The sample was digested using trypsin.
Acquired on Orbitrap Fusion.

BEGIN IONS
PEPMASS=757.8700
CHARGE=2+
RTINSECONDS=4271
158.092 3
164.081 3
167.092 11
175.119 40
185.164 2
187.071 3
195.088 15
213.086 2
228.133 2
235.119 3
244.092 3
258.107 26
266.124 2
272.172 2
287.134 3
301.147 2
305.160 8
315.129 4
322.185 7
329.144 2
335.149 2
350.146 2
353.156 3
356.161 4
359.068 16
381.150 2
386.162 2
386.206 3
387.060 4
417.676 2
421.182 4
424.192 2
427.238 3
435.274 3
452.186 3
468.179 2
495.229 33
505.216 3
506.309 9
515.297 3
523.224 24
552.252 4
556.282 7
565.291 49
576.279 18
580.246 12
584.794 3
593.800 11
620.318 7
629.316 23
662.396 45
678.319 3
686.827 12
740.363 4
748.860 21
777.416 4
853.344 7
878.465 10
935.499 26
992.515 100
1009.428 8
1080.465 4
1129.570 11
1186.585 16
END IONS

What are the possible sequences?
AADAGHGGTDGVALFR (0.99)

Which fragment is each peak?
158.09: y1-NH3
167.09: int. GH-CO
175.12: y1
187.07: int. AD
195.09: int. GH
228.13: int. GVA
244.09: int. DAG
258.11: b3
266.12: int. AGH
301.15: a4
305.16: y2-NH3
315.13: int. ADAG
322.19: y2
329.14: b4
353.16: int. HGGT
381.15: int. DAGH
386.16: b5
435.27: y3
495.23: a6
505.22: b12²⁺
506.31: y4
523.22: b6
552.25: a7
556.28: y11-H2O²⁺
565.29: y11²⁺
580.25: b7
584.79: y12-H2O²⁺
593.80: y12²⁺
620.32: y13-H2O²⁺
629.32: y13²⁺
662.40: y6
678.32: y14-NH3²⁺
686.83: y14²⁺
748.86: p-H2O²⁺
777.42: y7
853.34: b10
878.47: y8
935.50: y9
992.52: y10
1009.43: b12
1080.47: b13
1129.57: y11
1186.59: y12

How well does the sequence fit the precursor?
Expected m/z 757.8710; deviation -1.3 ppm.

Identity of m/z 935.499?
The ion observed at m/z 935.499 is y9. It represents the last 9 residues (GTDGVALFR), charge 1+.